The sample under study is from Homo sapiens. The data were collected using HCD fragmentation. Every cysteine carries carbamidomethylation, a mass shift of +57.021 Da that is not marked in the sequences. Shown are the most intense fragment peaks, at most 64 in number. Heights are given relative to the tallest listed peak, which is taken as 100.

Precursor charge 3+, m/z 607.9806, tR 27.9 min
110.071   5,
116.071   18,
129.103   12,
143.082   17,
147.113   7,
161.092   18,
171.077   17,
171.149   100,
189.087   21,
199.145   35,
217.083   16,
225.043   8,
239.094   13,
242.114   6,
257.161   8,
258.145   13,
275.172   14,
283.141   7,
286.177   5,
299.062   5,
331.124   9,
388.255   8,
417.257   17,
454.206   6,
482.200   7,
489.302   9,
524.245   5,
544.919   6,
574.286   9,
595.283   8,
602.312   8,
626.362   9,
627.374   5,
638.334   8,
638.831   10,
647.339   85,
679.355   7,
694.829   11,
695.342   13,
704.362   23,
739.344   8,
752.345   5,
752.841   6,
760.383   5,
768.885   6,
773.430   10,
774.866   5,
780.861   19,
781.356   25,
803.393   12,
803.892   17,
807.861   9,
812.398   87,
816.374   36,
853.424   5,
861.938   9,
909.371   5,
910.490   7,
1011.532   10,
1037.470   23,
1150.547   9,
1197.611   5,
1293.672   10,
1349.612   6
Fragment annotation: 147.113 y1 +K, 275.172 y2 +Q, 388.255 y3 +I, 489.302 y4 +T, 626.362 y5 +H, 773.430 y6 +F, 910.490 y7 +H, 1011.532 y8 +T, 1293.672 y11 +PGQ, 647.339 y11++, 704.362 y12++ +N, 768.885 y13++ +E, 812.398 y14++ +S, 861.938 y15++ +V, 199.145 b2 +VV, 286.177 b3 +S, 129.103 y1-H2O, 257.161 y2-H2O, 258.145 y2-NH3, 638.334 y11-H2O++, 638.831 y11-NH3++, 803.393 y14-H2O++, 803.892 y14-NH3++, 853.424 y15-NH3++, 171.149 a2, 602.312 precursor-NH3+++, 189.087 int SE-CO, 217.083 int SE, 283.141 int PGQ, 331.124 int SEN, 110.071 immonium H
First choice: VVSENPGQTHFHTIQK
Confidence: firm, 99%
Modified residues: none | Calculated monoisotopic mass: 1820.9169 Da | Backbone bonds with an ion: 13 of 15 | Protein's organism: Homo sapiens | Observed mass: 1820.920 Da | Order taken from the database: P6-Q8